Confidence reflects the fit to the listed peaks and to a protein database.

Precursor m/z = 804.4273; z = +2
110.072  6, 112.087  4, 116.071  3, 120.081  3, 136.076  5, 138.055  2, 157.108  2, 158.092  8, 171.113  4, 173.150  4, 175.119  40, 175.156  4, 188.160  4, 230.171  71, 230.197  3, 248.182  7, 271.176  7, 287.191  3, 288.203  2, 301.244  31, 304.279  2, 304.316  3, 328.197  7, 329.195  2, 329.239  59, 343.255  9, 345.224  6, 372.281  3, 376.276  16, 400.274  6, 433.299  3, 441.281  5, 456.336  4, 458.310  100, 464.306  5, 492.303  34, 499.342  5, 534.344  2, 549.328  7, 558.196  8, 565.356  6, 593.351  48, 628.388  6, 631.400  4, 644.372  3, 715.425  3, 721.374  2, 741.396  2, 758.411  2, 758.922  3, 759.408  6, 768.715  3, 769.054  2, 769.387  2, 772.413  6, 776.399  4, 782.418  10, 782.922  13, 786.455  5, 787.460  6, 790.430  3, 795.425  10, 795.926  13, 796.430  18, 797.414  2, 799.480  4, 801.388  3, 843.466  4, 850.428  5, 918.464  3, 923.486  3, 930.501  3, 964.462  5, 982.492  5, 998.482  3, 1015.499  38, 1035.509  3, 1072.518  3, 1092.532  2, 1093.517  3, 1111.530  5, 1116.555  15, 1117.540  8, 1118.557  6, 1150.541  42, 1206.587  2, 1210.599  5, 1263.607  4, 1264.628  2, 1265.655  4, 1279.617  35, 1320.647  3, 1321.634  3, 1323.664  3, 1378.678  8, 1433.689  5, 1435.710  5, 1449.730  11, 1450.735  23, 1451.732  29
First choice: [TMT6plex]-VYTPC[Carbamidomethyl]NADIGLR, 99%
Modified residues: a TMT 6/10/11-plex tag on the N-terminus and carbamidomethylation on C5
Calculated mass: 1606.8340 Da
Precursor mass error: +3.7 ppm
Explained intensity: 65%
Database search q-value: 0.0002
Protein match: 2',5'-phosphodiesterase 12 (Pde12, Q6AXQ5)
Protein positions: 233-244
Measured neutral mass: 1606.840 Da
Fragment annotation:
y4+	458.310
intact tag	230.171
b1+	329.239
b3+	593.351
b8+	1150.541
y1+	175.119
y9+	1015.499
y11+	1279.617
b2+	492.303
a1+	301.244
p-H2O++ 2nd isotope	796.430
y10+	1116.555
p-H2O++ isotope	795.926
p-H2O++	795.425
int(PC[Carbamidomethyl]NAD)	558.196
y1-NH3+	158.092
y3-NH3+	328.197
y2-NH3+	271.176
a3+	565.356
y3+	345.224
imm(Y)	136.076
y4-NH3+	441.281
a2+	464.306
b5+	850.428
int(IG)	171.113
imm(R-NH3)	112.087
b10+	1320.647
y6+	644.372
b7+	1035.509
y9-NH3+	998.482
y7-NH3+	741.396
y7+	758.411
y2+	288.203
y1-H2O+	157.108

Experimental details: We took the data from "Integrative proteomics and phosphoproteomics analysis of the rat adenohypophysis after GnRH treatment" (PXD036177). The sample was taken from Rattus norvegicus. Conditions of this sample: material: adenohypophysis; multiplexed conditions: negative control and GnRH (gonadorelin) treated. Digestion was done with trypsin. Spectra from Q Exactive HF, fragmentation method HCD.